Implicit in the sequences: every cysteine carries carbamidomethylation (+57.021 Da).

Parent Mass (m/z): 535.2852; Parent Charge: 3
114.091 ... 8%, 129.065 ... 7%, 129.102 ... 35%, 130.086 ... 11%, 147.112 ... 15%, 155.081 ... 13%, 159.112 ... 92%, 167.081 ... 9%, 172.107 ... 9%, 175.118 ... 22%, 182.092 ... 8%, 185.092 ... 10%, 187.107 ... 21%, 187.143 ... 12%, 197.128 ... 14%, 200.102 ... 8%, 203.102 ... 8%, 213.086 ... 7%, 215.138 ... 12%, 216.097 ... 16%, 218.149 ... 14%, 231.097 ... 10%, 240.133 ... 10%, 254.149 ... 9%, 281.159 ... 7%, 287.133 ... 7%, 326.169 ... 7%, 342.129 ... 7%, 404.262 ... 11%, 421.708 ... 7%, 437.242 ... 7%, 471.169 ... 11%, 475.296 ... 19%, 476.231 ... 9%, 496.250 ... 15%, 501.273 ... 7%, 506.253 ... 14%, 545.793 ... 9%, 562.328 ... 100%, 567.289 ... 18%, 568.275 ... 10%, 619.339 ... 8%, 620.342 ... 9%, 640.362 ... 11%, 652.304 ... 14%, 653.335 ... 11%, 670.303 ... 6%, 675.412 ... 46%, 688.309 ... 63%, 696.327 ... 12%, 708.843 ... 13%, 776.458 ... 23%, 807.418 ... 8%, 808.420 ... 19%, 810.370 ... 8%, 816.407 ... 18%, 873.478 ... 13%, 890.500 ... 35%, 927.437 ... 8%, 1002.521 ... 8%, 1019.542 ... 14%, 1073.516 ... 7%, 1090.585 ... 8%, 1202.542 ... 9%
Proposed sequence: QAVTNAENTLSATKR - confident, 99%
Modifications: none
Elemental formula: C65H114N22O25
Precursor error: +0.8 ppm
Matched intensity: 48%
Bond coverage: 11 of 14
Taxon: Mytilus edulis
Precursor neutral mass: 1602.834 Da
Marked peaks:
- a2, 172.107
- y1, 175.118
- b2-18, 182.092
- internal TL-28, 187.143
- internal TL-18, 197.128
- b2, 200.102
- internal TL, 215.138
- internal TN, 216.097
- b3-18, 281.159
- internal TNA, 287.133
- y3, 404.262
- y8-17^2, 437.242
- y4, 475.296
- b5-18, 496.250
- y9-18^2, 501.273
- y10^2, 545.793
- y5, 562.328
- b6-18, 567.289
- b6-17, 568.275
- y12^2, 653.335
- y6, 675.412
- b7-18, 696.327
- y7, 776.458
- b8-18, 810.370
- y8-17, 873.478
- y8, 890.500
- y9-17, 1002.521
- y9, 1019.542
- y10, 1090.585

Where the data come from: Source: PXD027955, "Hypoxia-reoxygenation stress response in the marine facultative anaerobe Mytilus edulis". The sample material stems from Mytilus edulis. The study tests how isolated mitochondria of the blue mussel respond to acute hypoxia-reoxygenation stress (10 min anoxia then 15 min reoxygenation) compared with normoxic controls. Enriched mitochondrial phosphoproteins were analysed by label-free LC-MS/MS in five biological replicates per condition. Digestion enzyme: trypsin. Measurements were performed with Q Exactive as the instrument.